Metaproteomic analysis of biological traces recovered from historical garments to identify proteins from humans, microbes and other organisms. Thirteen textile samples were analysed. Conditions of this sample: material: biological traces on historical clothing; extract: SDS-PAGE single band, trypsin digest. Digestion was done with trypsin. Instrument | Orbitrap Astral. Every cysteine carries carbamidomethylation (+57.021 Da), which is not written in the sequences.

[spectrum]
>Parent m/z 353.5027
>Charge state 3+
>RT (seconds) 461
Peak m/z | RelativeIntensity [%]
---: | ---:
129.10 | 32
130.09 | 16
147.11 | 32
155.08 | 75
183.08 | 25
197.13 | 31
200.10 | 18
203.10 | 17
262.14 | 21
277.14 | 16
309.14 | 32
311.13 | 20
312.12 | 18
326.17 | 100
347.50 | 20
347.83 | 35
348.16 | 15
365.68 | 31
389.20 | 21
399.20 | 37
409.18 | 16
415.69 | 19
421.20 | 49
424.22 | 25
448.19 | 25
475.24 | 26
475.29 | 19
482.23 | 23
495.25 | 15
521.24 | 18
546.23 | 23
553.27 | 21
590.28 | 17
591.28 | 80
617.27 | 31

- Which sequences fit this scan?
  {"QAEIAM[Oxidation]HDK": 0.99}

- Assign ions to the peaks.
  {"y1-H2O": 129.10, "y1-NH3": 130.09, "y1": 147.11, "b2-NH3": 183.08, "b2": 200.10, "y2": 262.14, "y5-CH4SO^2": 277.14, "y5^2": 309.14, "b3-H2O": 311.13, "b3-NH3": 312.12, "precursor-H2O^3": 347.50, "y6^2": 365.68, "y3": 399.20, "y7-H2O^2": 421.20, "b4-H2O": 424.22, "y4-CH4SO": 482.23, "b5-H2O": 495.25, "y4": 546.23, "y5-CH4SO": 553.27, "y5": 617.27}

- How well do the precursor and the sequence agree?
  Using the theoretical m/z of 353.5027, one obtains an error of 0.0 ppm.

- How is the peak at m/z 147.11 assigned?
  m/z 147.11 is assigned as y1, that is, the last residue (K), charge 1+.

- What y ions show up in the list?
  y1, y2, y3, y4, y5 and y6.

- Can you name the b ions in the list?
  b2.